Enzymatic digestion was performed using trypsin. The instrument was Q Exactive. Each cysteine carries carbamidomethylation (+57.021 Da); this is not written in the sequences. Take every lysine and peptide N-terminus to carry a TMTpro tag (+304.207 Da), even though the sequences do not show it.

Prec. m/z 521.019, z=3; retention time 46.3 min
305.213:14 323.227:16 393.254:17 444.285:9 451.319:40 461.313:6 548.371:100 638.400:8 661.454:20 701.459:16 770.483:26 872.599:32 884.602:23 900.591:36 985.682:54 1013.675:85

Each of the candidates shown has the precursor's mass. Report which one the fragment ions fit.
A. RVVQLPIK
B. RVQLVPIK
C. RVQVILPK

C: RVQVILPK.

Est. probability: 0.98
Fragment matches:
y1: 451.319
y2: 548.371
y3: 661.454
b1: 461.313
b5: 900.591
b6: 1013.675
b4-NH3: 770.483
a5: 872.599
a6: 985.682
intact tag: 305.213